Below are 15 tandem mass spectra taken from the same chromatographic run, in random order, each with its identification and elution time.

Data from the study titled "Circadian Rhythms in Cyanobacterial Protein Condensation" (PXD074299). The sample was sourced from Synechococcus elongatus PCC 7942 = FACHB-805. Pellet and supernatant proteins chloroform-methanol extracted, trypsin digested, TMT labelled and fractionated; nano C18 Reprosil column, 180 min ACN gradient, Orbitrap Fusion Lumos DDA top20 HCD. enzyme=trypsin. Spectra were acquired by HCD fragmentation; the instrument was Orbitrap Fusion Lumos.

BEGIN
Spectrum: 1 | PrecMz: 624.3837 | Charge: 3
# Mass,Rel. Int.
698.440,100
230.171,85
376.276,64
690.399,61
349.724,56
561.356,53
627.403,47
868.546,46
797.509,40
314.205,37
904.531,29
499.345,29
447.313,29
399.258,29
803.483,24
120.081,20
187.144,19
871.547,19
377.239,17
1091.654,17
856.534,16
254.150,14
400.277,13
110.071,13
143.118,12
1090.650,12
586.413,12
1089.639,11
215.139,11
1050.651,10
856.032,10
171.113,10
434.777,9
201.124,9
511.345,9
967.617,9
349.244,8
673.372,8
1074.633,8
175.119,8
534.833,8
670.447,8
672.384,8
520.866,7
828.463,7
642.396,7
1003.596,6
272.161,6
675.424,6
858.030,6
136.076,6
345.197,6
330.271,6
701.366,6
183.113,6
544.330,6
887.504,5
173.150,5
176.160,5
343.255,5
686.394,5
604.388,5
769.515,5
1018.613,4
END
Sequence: [TMT6plex]-GLVQAVAVTIENAK[TMT6plex]
Probability: 0.99
Other contenders: none in contention
Fragment ions: internal-AV-CO 143.12; internal-AV 171.11; internal-VT-H2O 183.11; internal-TI-CO 187.14; internal-VT 201.12; internal-TI 215.14; cleaved tag 230.17; internal-AVT-H2O 254.15; internal-AVT 272.16; internal-VTI 314.21; y1 376.28; b2 400.28; y2 447.31; b3 499.35; y3-NH3 544.33; y3 561.36; b4 627.40; a5 670.45; y4-H2O 672.38; y4-NH3 673.37; y4 690.40; b5 698.44; a6 769.52; b6 797.51; y5 803.48; b7 868.55; y6-NH3 887.50; y6 904.53; b8 967.62; y7 1003.60; b9-H2O 1050.65; y8 1074.63
tR = 93.6 min

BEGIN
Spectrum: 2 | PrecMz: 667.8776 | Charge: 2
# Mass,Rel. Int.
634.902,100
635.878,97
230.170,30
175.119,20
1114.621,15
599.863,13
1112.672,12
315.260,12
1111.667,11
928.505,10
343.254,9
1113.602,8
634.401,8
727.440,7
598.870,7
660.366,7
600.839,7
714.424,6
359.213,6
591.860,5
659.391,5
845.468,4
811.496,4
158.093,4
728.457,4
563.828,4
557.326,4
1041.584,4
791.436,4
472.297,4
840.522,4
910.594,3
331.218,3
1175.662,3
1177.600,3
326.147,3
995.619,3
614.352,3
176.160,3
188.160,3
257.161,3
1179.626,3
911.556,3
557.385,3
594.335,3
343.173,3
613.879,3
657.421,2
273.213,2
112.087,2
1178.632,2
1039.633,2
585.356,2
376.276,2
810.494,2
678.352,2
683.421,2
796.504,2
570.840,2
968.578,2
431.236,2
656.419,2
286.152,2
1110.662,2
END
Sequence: [TMT6plex]-LM[Oxidation]MGLLAGQR
Probability: 0.95
Other contenders: [TMT6plex]-LMM[Oxidation]GLLAGQR, 0.05
Fragment ions for the first candidate: immonium R-NH3 112.09; y1-NH3 158.09; y1 175.12; cleaved tag 230.17; y2-NH3 286.15; a1 315.26; y3-NH3 343.17; b1 343.25; y4 431.24; b3-CH4SO 557.33; b4-CH4SO 614.35; parent-CH4SO++ 635.88; b4 678.35; y7 714.42; b5-CH4SO 727.44; b5 791.44; b6-CH4SO 840.52; y8 845.47; b7-CH4SO 911.56; y9-CH4SO 928.51; b8-CH4SO 968.58
tR = 74.1 min

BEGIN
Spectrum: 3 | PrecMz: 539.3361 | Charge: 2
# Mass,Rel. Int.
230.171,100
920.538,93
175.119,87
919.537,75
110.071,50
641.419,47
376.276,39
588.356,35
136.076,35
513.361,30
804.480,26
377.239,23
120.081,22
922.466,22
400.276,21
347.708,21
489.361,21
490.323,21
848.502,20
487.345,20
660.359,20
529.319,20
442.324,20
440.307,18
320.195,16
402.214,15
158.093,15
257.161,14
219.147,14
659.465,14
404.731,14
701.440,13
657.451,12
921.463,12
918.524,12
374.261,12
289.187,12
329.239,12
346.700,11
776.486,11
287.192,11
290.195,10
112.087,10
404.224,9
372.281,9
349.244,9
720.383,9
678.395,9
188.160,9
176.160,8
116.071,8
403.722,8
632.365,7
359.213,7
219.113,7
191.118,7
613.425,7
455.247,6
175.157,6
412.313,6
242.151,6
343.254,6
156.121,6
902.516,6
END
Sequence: [TMT6plex]-GILQYVR
Probability: 0.99
Other contenders: none in contention
Fragment ions: immonium R-NH3 112.09; immonium Y 136.08; y1-NH3 158.09; y1 175.12; cleaved tag 230.17; y2-NH3 257.16; b1 287.19; a2 372.28; b2 400.28; b3 513.36; a4 613.43; b4 641.42; y5 678.40; a5 776.49; b5 804.48
tR = 71.9 min

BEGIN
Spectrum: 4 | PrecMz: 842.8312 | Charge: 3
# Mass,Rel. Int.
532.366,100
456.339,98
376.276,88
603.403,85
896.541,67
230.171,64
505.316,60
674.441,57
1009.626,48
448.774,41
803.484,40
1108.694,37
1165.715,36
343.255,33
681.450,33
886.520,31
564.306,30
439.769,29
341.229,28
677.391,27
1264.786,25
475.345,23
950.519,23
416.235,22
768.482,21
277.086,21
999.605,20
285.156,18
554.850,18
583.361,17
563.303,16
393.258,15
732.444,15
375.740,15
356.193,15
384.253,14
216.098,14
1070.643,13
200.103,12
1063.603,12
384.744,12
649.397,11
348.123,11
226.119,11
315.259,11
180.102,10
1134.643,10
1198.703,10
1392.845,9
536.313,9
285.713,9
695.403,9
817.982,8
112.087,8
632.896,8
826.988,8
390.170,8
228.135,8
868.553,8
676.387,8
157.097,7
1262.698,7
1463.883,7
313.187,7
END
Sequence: [TMT6plex]-LLPQSQLVGVQALM[Oxidation]EAAGVK[TMT6plex]
Probability: 0.99
Other contenders: none in contention
Fragment ions: internal-VG 157.10; internal-QA 200.10; internal-QS 216.10; internal-PQ 226.12; internal-VQ 228.14; cleaved tag 230.17; internal-M[Oxidation]E 277.09; internal-GVQ 285.16; internal-QAL 313.19; a1 315.26; b1 343.26; internal-M[Oxidation]EA 348.12; internal-GVQA 356.19; y1 376.28; internal-LM[Oxidation]E 390.17; b2 456.34; y2 475.35; y3 532.37; y4 603.40; y5 674.44; b4 681.45; b5 768.48; y6 803.48; a6 868.55; y7-CH4SO 886.52; b6 896.54; y7 950.52; y8-CH4SO 999.61; b7 1009.63; y8 1063.60; y9-CH4SO 1070.64; b8 1108.69; y9 1134.64; b9 1165.72; y10-CH4SO 1198.70; y10 1262.70; b10 1264.79; b11 1392.85; b12 1463.88
tR = 89.7 min

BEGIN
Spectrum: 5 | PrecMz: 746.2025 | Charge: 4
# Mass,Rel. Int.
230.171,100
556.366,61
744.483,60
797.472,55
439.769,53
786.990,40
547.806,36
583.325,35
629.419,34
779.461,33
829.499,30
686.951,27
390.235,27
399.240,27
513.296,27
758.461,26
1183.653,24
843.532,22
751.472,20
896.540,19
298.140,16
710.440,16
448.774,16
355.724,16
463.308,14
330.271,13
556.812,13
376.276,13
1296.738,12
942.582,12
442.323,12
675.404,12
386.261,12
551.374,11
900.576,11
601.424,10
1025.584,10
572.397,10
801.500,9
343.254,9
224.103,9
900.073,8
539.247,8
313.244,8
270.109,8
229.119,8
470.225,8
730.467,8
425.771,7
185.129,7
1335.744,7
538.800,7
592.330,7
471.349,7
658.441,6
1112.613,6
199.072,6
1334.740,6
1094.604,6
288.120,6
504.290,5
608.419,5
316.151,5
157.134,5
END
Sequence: [TMT6plex]-LVNPGSVESALLAEGTLK[TMT6plex]PAISK[TMT6plex]
Probability: 0.99
Other contenders: none in contention
Fragment ions: internal-AL-CO 157.13; internal-AL 185.13; internal-VE 229.12; cleaved tag 230.17; internal-ESA-H2O 270.11; internal-ESA 288.12; internal-SVE-H2O 298.14; internal-SVE 316.15; b1 343.25; y1 376.28; b2 442.32; y2 463.31; internal-PGSVE 470.23; internal-LK[TMT6plex] 471.35; y6++ 551.37; b3 556.37; internal-TLK[TMT6plex] 572.40; y4-H2O 629.42; y8++ 658.44; y9++ 686.95; b5 710.44; y5 744.48; y10++ 751.47; b6-H2O 779.46; y11++ 786.99; b6 797.47; y12++ 843.53; b7 896.54; y13++ 900.07; y13++ isotope 900.58; b8 1025.58; b9-H2O 1094.60; b9 1112.61; b10 1183.65; b11 1296.74
tR = 88.8 min

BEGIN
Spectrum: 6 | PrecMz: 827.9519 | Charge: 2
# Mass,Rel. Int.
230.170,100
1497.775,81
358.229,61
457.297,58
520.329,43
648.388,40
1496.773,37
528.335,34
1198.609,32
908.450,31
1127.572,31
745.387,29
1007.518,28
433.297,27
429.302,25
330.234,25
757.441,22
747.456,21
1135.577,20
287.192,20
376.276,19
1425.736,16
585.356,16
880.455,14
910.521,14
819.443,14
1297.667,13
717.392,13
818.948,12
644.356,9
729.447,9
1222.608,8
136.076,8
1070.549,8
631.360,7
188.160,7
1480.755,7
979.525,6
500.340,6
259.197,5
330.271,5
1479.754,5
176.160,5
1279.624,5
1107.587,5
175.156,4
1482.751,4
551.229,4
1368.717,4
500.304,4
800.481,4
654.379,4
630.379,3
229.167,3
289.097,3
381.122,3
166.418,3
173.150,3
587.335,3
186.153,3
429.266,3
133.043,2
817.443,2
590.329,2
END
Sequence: [TMT6plex]-GAVAGC[Carbamidomethyl]YVQSGK[TMT6plex]
Probability: 0.99
Other contenders: none in contention
Fragment ions: immonium C(cam) 133.04; immonium Y 136.08; cleaved tag 230.17; a1 259.20; b1 287.19; internal-AGC[Carbamidomethyl] 289.10; a2 330.23; b2 358.23; y1 376.28; internal-GC[Carbamidomethyl]Y 381.12; a3 429.30; y2 433.30; b3 457.30; a4 500.34; y3 520.33; b4 528.34; internal-C[Carbamidomethyl]YVQ 551.23; b5 585.36; y4-H2O 630.38; y4-NH3 631.36; y4 648.39; a6 717.39; y5-H2O 729.45; b6 745.39; y5 747.46; parent-H2O++ 818.95; parent-NH3++ 819.44; a7 880.46; b7 908.45; y6 910.52; a8 979.53; b8 1007.52; y7 1070.55; a9 1107.59; y8 1127.57; b9 1135.58; y9 1198.61; b10 1222.61; b11 1279.62; y10 1297.67; y11 1368.72
tR = 59.7 min

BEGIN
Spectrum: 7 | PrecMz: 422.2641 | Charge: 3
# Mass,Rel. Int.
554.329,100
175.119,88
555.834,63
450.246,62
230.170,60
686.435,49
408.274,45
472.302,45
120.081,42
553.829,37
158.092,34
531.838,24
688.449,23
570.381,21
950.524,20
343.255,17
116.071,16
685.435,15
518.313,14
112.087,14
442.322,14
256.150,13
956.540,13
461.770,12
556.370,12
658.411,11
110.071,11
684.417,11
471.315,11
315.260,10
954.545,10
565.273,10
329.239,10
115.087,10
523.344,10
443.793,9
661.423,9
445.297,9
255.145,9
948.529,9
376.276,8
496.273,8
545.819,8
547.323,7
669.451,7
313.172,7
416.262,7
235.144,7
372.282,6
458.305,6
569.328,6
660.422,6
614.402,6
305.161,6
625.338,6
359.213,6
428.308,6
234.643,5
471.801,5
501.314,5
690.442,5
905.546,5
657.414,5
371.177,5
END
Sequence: [TMT6plex]-LK[TMT6plex]DAGFR
Probability: 0.99
Other contenders: none in contention
Fragment ions: immonium R-NH3 112.09; immonium F 120.08; y1-NH3 158.09; y1 175.12; cleaved tag 230.17; y2-NH3 305.16; a1 315.26; b1 343.26; b3++ 408.27; parent-H2O+++ 416.26; b4++ 443.79; y4 450.25; y6++ 461.77; b5++ 472.30; y5 565.27
tR = 60.8 min

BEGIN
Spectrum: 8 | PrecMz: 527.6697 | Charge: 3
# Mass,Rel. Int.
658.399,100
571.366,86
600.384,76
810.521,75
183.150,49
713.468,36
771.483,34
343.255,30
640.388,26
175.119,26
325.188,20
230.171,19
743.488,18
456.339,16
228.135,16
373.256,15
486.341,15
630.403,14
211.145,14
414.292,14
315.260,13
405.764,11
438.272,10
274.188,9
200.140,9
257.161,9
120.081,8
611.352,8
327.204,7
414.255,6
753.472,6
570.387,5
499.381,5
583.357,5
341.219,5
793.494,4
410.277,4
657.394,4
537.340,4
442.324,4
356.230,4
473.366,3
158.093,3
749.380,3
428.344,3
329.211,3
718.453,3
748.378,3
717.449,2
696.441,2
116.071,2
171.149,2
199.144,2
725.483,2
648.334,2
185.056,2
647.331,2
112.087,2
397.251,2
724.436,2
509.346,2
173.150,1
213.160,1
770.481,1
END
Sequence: [TMT6plex]-IIDSLPINLVVR
Probability: 0.99
Other contenders: none in contention
Fragment ions: immonium R-NH3 112.09; y1-NH3 158.09; internal-VV-CO 171.15; y1 175.12; internal-LP-CO 183.15; internal-VV 199.14; internal-IN-CO 200.14; internal-LP 211.15; internal-LV 213.16; internal-IN 228.14; cleaved tag 230.17; y2-NH3 257.16; y2 274.19; a1 315.26; internal-PIN 325.19; internal-NLV 327.20; internal-INL 341.22; b1 343.26; y3-NH3 356.23; y3 373.26; y7-NH3++ 397.25; y7++ 405.76; a2 428.34; internal-LPIN 438.27; b2 456.34; y4 486.34; internal-PINLV 537.34; b3 571.37; y5-NH3 583.36; y5 600.38; a4 630.40; b4-H2O 640.39; b4 658.40; y6-NH3 696.44; y6 713.47; a5 743.49; b5-H2O 753.47; b5 771.48; y7-NH3 793.49; y7 810.52
tR = 92.4 min

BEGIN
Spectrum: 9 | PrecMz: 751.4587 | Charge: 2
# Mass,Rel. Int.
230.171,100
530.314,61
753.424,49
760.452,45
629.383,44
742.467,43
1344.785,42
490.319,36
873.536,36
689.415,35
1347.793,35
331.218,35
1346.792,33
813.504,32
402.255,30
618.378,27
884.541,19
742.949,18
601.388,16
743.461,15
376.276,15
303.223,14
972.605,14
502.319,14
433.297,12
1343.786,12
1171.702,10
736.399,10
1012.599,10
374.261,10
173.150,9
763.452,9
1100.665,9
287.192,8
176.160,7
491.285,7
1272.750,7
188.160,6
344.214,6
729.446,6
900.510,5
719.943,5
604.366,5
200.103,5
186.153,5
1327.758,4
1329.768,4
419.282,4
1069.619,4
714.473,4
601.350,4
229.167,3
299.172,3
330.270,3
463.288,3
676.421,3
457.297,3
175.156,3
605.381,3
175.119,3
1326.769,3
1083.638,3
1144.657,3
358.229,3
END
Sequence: [TMT6plex]-TAQVLAAQGGK[TMT6plex]
Probability: 0.99
Other contenders: none in contention
Fragment ions: internal-AQ 200.10; cleaved tag 230.17; internal-AQV 299.17; a1 303.22; b1 331.22; a2 374.26; y1 376.28; b2 402.26; y2 433.30; y3 490.32; a3 502.32; b3 530.31; y4-NH3 601.35; a4 601.39; y4 618.38; b4 629.38; y5 689.42; a5 714.47; b5 742.47; parent-NH3++ 742.95; parent-NH3++ isotope 743.46; y6 760.45; b6 813.50; y7 873.54; b7 884.54; y8 972.61; b8 1012.60; b9 1069.62; y9-NH3 1083.64; y9 1100.67; y10 1171.70
tR = 60.4 min

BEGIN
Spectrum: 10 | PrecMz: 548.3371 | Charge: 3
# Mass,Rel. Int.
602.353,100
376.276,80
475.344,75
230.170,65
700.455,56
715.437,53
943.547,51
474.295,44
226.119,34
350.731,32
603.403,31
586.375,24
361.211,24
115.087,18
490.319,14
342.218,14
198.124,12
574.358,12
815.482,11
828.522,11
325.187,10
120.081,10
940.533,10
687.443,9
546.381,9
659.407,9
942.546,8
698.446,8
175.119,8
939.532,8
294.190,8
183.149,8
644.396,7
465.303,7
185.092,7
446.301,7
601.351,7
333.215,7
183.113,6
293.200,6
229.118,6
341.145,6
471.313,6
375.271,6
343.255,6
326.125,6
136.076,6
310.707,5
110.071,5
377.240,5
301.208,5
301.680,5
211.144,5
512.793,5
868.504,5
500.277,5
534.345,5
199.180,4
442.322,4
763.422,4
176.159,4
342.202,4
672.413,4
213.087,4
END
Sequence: [TMT6plex]-MLQLLDPQVK[TMT6plex]
Probability: 0.99
Other contenders: none in contention
Fragment ions: internal-DP-CO 185.09; internal-PQ-CO 198.12; internal-DP 213.09; internal-PQ 226.12; internal-LD 229.12; cleaved tag 230.17; internal-PQV 325.19; a1 333.22; internal-DPQ 341.15; internal-LLD 342.20; y4-NH3++ 342.22; y4++ 350.73; b1 361.21; y1 376.28; a2 446.30; b2 474.30; y2 475.34; a3 574.36; y3-NH3 586.38; b3 602.35; y3 603.40; a4 687.44; y4 700.46; b4 715.44; y5 815.48; b5 828.52; b6 943.55
tR = 86.2 min

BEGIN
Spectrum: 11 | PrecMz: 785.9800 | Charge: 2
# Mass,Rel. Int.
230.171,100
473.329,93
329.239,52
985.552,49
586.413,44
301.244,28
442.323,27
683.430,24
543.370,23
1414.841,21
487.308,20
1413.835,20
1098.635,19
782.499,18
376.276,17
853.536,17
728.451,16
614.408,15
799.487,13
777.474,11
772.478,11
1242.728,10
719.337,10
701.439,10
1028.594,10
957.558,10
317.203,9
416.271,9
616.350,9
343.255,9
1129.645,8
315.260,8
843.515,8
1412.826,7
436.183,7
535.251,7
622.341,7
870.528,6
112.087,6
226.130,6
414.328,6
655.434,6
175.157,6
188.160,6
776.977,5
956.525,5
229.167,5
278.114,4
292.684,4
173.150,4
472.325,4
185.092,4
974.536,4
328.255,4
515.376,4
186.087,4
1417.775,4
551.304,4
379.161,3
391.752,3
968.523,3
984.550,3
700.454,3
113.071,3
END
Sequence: [TMT6plex]-VLTANAADLPK[TMT6plex]
Probability: 0.99
Other contenders: none in contention
Fragment ions: internal-AN 186.09; cleaved tag 230.17; a1 301.24; b1 329.24; y1 376.28; a2 414.33; b2 442.32; y2 473.33; a3 515.38; b3 543.37; y3 586.41; b4 614.41; y4-H2O 683.43; a5 700.45; y4 701.44; b5 728.45; y5 772.48; parent-H2O++ 776.98; parent-NH3++ 777.47; b6 799.49; y6 843.52; b7 870.53; y7 957.56; b8-NH3 968.52; b8 985.55; y8 1028.59; b9 1098.64; y9 1129.65; y10 1242.73
tR = 70.8 min

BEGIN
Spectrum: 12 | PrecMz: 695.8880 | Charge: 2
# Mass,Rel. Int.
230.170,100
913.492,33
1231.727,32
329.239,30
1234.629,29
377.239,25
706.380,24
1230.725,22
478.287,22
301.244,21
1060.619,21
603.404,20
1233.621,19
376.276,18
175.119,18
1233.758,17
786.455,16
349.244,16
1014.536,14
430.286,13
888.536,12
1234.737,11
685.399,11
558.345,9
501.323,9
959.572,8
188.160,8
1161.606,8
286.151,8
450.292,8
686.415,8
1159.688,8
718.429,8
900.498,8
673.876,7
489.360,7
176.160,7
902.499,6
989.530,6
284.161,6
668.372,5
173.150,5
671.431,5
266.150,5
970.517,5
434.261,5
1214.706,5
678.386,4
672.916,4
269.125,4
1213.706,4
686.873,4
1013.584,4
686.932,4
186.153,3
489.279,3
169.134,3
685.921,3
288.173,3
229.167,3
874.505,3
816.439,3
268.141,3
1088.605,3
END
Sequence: [TMT6plex]-FTPMPVSVQR
Probability: 0.99
Other contenders: none in contention
Fragment ions: y1 175.12; cleaved tag 230.17; internal-PVS-H2O 266.15; internal-PVS 284.16; y2-NH3 286.15; a1 349.24; b1 377.24; a2 450.29; b2 478.29; y4 489.28; y6-NH3 668.37; a4 678.39; y6 685.40; b4 706.38; y7 816.44; a6 874.51; b6 902.50; y8 913.49; b7 989.53; y9 1014.54; b8 1088.61
Further peaks fit a co-eluting peptide: [TMT6plex]-VTAGLDNLK[TMT6plex], 2+, precursor 694.93. Ions: y1 376.28; b2 430.29; y2 489.36; b3 501.32; b4 558.35; y3 603.40; b5 671.43; y4 718.43; b6 786.46; y6 888.54; b7 900.50; y7 959.57; b8 1013.58; y8 1060.62
tR = 68.6 min

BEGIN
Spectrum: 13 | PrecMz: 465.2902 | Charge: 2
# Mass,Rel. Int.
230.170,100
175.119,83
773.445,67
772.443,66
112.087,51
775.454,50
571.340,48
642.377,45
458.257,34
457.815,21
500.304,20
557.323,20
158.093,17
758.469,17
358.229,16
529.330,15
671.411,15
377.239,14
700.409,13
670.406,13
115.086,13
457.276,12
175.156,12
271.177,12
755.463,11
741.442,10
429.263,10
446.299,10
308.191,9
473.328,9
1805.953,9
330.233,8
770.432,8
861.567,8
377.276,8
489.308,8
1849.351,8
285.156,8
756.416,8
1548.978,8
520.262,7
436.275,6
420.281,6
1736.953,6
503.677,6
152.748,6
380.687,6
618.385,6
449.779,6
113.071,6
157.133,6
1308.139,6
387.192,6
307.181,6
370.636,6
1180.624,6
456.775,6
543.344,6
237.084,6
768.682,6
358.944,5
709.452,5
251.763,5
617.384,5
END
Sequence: [TMT6plex]-QAAAALR
Probability: 0.99
Other contenders: none in contention
Fragment ions: immonium R-NH3 112.09; y1-NH3 158.09; y1 175.12; cleaved tag 230.17; y2-NH3 271.18; internal-AAAA 285.16; a1 330.23; b1 358.23; b2 429.26; parent-NH3++ 456.78; b3 500.30; a4 543.34; b4 571.34; b5 642.38; b6 755.46
tR = 53.9 min

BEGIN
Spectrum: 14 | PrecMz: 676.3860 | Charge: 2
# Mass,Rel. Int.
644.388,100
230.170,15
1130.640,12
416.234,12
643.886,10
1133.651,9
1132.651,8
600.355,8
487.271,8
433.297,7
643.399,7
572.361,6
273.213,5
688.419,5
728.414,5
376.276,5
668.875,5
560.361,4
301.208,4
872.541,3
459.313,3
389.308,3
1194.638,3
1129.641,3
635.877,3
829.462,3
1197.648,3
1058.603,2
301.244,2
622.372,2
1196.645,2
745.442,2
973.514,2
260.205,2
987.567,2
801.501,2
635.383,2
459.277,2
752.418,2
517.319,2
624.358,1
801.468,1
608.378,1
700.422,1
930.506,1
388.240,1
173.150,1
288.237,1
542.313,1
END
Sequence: [TMT6plex]-ADAIQTM[Oxidation]K[TMT6plex]
Probability: 0.99
Other contenders: none in contention
Fragment ions: cleaved tag 230.17; a1 273.21; b1 301.21; y1 376.28; a2 388.24; b2 416.23; a3 459.28; y2-CH4SO 459.31; b3 487.27; y3-CH4SO 560.36; a4 572.36; b4 600.36; y3 624.36; parent-CH4SO++ 644.39; y4-CH4SO 688.42; a5 700.42; b5 728.41; y4 752.42; a6 801.47; y5-CH4SO 801.50; b6 829.46; y6-CH4SO 872.54; y7-CH4SO 987.57
tR = 57.4 min

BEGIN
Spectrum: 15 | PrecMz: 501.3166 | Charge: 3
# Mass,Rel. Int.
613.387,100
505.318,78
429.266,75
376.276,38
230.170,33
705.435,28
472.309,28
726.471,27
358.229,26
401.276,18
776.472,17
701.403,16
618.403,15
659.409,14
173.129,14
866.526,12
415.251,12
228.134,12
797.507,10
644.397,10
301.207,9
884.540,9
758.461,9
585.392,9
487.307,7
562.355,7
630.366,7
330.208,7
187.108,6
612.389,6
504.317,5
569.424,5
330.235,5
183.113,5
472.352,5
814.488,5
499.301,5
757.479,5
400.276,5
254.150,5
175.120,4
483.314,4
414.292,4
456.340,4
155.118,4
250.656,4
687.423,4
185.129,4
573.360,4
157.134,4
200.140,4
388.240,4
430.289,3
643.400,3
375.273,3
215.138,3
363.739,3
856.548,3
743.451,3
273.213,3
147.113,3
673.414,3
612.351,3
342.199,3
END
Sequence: [TMT6plex]-QAALLASIEK[TMT6plex]
Probability: 0.99
Other contenders: none in contention
Fragment ions: internal-AL-CO 157.13; internal-AL 185.13; cleaved tag 230.17; a1 330.24; b1 358.23; y1 376.28; b2 429.27; a3 472.31; y2-H2O 487.31; y2 505.32; a4 585.39; b4 613.39; y3 618.40; y4-H2O 687.42; y4 705.44; b5 726.47; y5-H2O 758.46; y5 776.47; b6 797.51; a7 856.55; b7-H2O 866.53; b7 884.54
tR = 75.5 min